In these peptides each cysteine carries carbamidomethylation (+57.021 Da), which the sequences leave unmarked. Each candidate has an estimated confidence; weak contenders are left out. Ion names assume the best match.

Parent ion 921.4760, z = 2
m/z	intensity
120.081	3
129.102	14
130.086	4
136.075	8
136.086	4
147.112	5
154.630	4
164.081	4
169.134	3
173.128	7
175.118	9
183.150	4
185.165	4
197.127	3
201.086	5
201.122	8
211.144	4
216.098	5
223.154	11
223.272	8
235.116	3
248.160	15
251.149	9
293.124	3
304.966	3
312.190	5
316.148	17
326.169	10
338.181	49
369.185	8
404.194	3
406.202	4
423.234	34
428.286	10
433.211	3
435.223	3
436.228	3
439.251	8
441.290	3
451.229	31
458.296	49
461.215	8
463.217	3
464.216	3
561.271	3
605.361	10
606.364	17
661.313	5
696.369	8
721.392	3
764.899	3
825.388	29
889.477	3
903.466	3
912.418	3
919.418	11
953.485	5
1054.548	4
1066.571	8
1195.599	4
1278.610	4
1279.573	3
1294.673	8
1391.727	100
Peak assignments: y(1) = 175.12, y(2) = 338.18, y(6) = 825.39, y(7) = 953.49, y(8) = 1066.57, y(9) = 1195.60, y(10) = 1294.67, y(11) = 1391.73, y(11)++ = 696.37, y(12)++ = 764.90, b(2) = 201.09, b(4) = 451.23, b(8) = 889.48, a(4) = 423.23, int. PV-CO = 169.13, int. PV = 197.13, int. LH-CO = 223.15, int. HP = 235.12, int. LH = 251.15, int. PVE = 326.17, int. PVEL = 439.25, imm(F) = 120.08, imm(Y) = 136.08
Proposed peptides:
#1 AELHPVELKPFQDYR 99%
Calculated monoisotopic mass: 1840.9472 Da | Error: -5.3 ppm | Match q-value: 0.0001 | Source protein: Protein PRRC2A (Prrc2a, Q7TSC1) | Protein positions: 2049-2063 | Order not shown by the fragments: A1-E2, P10-D13

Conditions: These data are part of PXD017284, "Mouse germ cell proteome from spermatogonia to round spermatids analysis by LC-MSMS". Source species: Mus musculus. Sample details: material: male germ cells; fraction: fraction 3. Protease for the digest: trypsin. Which instrument and fragmentation? Q Exactive HF and HCD.